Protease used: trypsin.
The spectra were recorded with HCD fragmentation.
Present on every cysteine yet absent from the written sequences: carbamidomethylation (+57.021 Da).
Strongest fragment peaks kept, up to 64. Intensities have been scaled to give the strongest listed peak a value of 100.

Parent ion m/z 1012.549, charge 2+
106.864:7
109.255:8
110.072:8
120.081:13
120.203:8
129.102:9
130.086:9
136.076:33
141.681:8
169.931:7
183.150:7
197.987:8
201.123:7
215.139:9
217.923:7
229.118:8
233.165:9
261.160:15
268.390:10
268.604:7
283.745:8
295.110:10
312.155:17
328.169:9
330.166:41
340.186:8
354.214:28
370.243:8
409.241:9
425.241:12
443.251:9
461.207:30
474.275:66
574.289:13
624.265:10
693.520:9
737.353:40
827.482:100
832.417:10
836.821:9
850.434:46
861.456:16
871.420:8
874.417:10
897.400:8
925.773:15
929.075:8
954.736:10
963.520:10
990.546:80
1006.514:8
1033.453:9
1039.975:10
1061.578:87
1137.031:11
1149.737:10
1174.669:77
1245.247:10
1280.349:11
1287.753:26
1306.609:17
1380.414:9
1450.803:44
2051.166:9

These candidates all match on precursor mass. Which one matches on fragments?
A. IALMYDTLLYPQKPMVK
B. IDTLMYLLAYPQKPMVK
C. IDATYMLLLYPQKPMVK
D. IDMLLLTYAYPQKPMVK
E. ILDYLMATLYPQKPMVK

IDTLMYLLAYPQKPMVK, listed as B. How many b and y ions match? 3 for A, 14 for B, 4 for C, 6 for D and 3 for E.

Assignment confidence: very strong, 99%
Peaks accounted for: 129.102 is y1-H2O; 130.086 is y1-NH3; 136.076 is imm Y; 201.123 is a2; 215.139 is TL internal; 229.118 is b2; 295.110 is MY internal; 312.155 is b3-H2O; 328.169 is PMV internal; 330.166 is b3; 354.214 is PQK internal; 425.241 is b4-H2O; 443.251 is b4; 461.207 is DTLM internal; 474.275 is y4; 574.289 is b5; 737.353 is b6; 827.482 is y7; 832.417 is b7-H2O; 850.434 is b7; 963.520 is b8; 990.546 is y8; 1061.578 is y9; 1174.669 is y10; 1287.753 is y11; 1450.803 is y12